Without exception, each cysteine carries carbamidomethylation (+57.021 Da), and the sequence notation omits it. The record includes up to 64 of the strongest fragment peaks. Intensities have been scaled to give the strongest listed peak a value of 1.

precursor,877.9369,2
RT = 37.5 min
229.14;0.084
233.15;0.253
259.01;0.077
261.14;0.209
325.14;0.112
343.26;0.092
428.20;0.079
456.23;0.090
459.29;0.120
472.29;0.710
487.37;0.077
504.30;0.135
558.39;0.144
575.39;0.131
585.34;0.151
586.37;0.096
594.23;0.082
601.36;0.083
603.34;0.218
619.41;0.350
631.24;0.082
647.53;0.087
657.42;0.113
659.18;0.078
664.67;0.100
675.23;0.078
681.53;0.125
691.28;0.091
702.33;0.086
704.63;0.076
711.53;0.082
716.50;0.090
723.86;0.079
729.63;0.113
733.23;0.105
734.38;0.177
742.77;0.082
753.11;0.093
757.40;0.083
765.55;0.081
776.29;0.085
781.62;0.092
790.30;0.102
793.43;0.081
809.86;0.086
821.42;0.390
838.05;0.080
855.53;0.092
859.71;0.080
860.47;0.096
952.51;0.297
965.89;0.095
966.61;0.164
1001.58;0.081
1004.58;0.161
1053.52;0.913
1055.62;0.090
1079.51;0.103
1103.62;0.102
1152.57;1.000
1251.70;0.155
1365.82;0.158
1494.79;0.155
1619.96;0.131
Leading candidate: FLENVVTMSDFPVEK
Estimated confidence: confident, 99%
Lower-ranked matches: none in contention
Mods: none
Elemental formula: C80H123N17O25S
Calculated mass: 1753.8597 Da
Matched intensity: 59%
Bond coverage: 10 of 14
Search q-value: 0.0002
Order not fixed by the main ion series: F1-L2, P12-K15
Assignments: 233.15 -> a2 | 259.01 -> y2-NH3 | 261.14 -> b2 | 472.29 -> y4 | 487.37 -> b4-NH3 | 504.30 -> b4 | 575.39 -> a5 | 585.34 -> b5-H2O | 601.36 -> y5-H2O | 603.34 -> b5 | 619.41 -> y5 | 702.33 -> b6 | 734.38 -> y6 | 821.42 -> y7 | 952.51 -> y8 | 1004.58 -> b9-NH3 | 1053.52 -> y9 | 1152.57 -> y10 | 1251.70 -> y11 | 1365.82 -> y12 | 1494.79 -> y13

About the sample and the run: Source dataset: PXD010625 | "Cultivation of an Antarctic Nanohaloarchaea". Experimental condition: run type: fraction series; organism: Candidatus Nanohaloarchaeum antarcticus with Halorubrum lacusprofundi (enrichment co-culture); material: cells (whole cell protein extract); extract: SDS-PAGE gel slice, in-gel trypsin digest; fraction: gel slice 95-175 kDa. The proteins underwent trypsin digestion. For these measurements the instrument was Orbitrap Fusion Lumos. Fragment masses are of low resolution, good to about 0.5 m/z.